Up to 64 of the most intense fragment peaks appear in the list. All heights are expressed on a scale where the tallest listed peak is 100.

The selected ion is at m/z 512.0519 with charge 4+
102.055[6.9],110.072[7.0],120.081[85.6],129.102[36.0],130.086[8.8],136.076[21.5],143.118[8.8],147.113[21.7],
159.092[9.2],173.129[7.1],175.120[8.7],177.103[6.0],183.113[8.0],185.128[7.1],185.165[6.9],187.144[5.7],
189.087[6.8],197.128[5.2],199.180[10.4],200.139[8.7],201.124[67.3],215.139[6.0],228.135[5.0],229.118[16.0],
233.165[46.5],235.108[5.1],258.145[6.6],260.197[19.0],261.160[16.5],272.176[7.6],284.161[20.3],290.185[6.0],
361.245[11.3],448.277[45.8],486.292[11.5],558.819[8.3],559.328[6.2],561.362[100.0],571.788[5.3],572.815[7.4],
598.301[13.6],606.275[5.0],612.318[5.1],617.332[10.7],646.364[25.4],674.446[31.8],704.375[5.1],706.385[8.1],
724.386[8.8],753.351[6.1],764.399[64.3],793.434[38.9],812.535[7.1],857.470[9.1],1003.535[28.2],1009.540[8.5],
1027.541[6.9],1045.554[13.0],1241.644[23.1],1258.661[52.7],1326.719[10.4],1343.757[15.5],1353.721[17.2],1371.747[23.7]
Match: SGIKEDKVSTVNLLLSTLK (0.98)
Matched intensity: 39%
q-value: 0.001
Source protein: URB1 ribosome biosis homolog (URB1, A0A8V0Y8Q5)
Organism: Gallus gallus
Precursor neutral mass: 2044.178 Da
Fragment matches: {"immonium E": 102.055, "y1-H2O": 129.102, "y1-NH3": 130.086, "y1": 147.113, "b3": 258.145, "y2": 260.197, "y5-H2O^2+": 272.176, "y3": 361.245, "y4": 448.277, "y5": 561.362, "b11^2+": 572.815, "y6": 674.446, "b8": 857.470, "b10-H2O": 1027.541, "b10": 1045.554, "b12-NH3": 1241.644, "b12": 1258.661, "a13": 1343.757, "b13": 1371.747}

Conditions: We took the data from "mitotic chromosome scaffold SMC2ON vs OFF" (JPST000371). Taxonomy: Gallus gallus. The sample: material: mitotic chromosome scaffold; silac mix: SMC2 on versus SMC2 off. For digestion, trypsin was used. Instrument: LTQ Orbitrap Velos.